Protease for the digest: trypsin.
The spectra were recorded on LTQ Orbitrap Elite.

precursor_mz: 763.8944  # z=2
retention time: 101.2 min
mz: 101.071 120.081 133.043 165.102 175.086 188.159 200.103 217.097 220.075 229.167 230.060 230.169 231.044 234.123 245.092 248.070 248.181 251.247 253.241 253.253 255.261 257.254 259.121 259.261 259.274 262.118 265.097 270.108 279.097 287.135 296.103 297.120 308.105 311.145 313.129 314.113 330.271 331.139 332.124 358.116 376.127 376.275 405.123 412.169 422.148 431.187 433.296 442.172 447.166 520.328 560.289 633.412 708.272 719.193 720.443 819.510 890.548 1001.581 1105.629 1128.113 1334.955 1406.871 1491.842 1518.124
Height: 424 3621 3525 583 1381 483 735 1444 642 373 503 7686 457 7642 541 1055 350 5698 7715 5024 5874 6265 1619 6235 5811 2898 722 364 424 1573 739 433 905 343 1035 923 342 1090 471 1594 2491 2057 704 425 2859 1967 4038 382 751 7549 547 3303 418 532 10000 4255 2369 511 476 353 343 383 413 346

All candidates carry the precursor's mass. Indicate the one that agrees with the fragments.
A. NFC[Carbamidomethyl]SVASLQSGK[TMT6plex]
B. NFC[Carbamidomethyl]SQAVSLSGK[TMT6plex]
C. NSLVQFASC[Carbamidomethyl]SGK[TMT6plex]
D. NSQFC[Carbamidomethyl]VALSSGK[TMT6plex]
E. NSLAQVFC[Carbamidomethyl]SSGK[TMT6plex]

Answer: B
Matching the b and y ions to the spectrum gives 6 for A, 11 for B, 3 for C, 5 for D and 3 for E.

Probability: 0.99
Peak labels:
* 101.071 = imm. Q
* 120.081 = imm. F
* 133.043 = imm. C(cam)
* 230.169 = whole tag
* 234.123 = a(2)
* 245.092 = b(2)-NH3
* 262.118 = b(2)
* 287.135 = internal SQA
* 358.116 = internal C[Carbamidomethyl]SQ-H2O
* 376.127 = internal C[Carbamidomethyl]SQ
* 376.275 = y(1)
* 405.123 = b(3)-NH3
* 422.148 = b(3)
* 433.296 = y(2)
* 447.166 = internal C[Carbamidomethyl]SQA
* 520.328 = y(3)
* 633.412 = y(4)
* 708.272 = b(6)
* 720.443 = y(5)
* 819.510 = y(6)
* 890.548 = y(7)
* 1001.581 = y(8)-NH3
* 1105.629 = y(9)